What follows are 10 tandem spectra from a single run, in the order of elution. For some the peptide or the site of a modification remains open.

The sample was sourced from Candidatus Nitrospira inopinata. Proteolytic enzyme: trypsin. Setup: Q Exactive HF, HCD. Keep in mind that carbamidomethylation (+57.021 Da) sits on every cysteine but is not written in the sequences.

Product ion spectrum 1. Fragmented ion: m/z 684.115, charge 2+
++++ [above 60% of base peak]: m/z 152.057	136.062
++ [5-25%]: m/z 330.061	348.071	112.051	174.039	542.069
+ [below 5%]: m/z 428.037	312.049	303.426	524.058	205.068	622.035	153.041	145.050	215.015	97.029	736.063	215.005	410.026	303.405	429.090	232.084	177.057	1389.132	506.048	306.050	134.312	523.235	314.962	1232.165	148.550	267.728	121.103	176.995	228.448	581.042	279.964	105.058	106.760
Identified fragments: none
Possible peptides: unidentified

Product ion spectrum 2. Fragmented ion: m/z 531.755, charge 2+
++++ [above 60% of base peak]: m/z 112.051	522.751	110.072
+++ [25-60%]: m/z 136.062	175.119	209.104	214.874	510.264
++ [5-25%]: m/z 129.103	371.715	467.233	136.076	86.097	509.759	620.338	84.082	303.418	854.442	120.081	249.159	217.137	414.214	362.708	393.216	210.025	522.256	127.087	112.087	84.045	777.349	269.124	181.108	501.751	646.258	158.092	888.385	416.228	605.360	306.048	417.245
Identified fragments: y1 +R (175.12), y3 +LE (417.25), y6 +CAE (777.35), y7++ +R (467.23), b5 (646.26), b7 +LE (888.39), y1-NH3 (158.09), b2-NH3 (269.12), precursor-H2O++ (522.75), Imm-E-H2O (84.05), Imm-L/I (86.10), Imm-R-NH3 (112.09)
Possible peptides:
1) ERCAELER: 75%

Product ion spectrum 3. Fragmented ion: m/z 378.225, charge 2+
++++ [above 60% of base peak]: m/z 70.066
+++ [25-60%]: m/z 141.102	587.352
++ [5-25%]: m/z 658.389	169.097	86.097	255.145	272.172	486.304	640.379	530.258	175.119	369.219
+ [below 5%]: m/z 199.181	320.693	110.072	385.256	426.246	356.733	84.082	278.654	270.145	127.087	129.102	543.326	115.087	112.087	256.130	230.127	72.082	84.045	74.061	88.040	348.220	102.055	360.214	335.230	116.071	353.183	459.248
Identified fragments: none
Possible peptides: unknown

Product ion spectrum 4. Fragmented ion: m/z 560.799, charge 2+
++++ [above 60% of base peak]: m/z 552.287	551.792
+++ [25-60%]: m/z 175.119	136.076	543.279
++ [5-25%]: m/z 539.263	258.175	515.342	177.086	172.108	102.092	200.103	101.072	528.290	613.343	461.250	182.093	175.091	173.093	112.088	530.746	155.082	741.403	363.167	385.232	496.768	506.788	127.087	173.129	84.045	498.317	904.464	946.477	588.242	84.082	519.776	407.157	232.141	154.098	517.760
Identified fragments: y1 +R (175.12), y4 +IAR (515.34), y4++ (258.18), y7++ +YQD (461.25), y8++ +A (496.77), b2 +QA (200.10), b3 +Y (363.17), b8 (946.48), y3-NH3 (385.23), y4-NH3 (498.32), y5-NH3 (613.34), y6-NH3 (741.40), y7-NH3 (904.46), b2-H2O (182.09), b5-H2O (588.24), a1 (101.07), a2 (172.11), precursor-H2O++ (551.79), precursor-NH3++ (552.29), int YQD (407.16), Imm-Q-NH3 (84.05), Imm-R-NH3 (112.09), Imm-Y (136.08)
Possible peptides:
1) QAYQDIARR: 85%
PTMs: none | Theoretical neutral mass: 1119.5785 Da | Protein: DUF1318 domain-containing protein (NITINOP_2602, A0A0S4KYE8)

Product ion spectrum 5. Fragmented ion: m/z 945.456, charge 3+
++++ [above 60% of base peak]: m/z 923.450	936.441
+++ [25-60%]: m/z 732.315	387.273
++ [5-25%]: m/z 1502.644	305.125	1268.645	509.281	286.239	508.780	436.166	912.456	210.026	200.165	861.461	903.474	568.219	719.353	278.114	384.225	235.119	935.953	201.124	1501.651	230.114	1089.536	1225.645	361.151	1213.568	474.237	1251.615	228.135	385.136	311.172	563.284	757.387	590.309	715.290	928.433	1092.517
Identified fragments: none
Possible peptides: unknown

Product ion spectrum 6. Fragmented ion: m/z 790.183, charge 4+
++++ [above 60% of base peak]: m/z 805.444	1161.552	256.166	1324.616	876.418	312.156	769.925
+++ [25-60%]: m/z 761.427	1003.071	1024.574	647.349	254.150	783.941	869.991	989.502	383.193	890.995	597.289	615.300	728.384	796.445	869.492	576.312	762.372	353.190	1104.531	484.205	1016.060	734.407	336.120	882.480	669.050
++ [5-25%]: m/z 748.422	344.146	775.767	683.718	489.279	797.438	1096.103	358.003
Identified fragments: none
Possible peptides: unassigned

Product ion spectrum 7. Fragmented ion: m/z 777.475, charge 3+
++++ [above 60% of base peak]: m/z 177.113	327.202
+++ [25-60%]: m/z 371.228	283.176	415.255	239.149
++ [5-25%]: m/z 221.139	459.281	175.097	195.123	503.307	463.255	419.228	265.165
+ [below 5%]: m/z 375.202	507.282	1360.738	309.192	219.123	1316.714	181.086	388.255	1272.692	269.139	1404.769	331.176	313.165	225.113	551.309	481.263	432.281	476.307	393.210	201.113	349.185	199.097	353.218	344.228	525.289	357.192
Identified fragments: none
Possible peptides: unknown

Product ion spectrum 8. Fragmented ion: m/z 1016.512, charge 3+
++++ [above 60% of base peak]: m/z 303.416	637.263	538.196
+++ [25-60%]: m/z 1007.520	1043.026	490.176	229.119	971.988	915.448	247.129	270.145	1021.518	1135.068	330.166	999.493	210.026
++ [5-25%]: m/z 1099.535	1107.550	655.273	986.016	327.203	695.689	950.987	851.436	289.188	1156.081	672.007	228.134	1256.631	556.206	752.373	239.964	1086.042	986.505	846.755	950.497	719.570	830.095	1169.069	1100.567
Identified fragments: none
Possible peptides: not identified

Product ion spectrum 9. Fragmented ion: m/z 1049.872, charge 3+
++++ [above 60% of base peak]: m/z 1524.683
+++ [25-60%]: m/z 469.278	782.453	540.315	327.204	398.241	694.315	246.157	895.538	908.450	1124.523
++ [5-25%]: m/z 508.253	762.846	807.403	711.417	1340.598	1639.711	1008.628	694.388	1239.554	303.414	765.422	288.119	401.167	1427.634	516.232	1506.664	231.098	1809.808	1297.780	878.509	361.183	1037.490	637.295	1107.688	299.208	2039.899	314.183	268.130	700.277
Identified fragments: none
Possible peptides: unknown

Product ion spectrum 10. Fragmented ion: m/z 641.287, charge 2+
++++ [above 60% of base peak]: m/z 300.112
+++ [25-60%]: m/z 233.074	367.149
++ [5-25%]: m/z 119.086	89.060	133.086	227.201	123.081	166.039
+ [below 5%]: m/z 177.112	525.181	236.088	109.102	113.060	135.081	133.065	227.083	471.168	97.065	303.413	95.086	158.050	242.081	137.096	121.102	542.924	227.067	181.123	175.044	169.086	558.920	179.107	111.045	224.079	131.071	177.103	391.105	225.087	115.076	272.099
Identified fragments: none
Possible peptides: unknown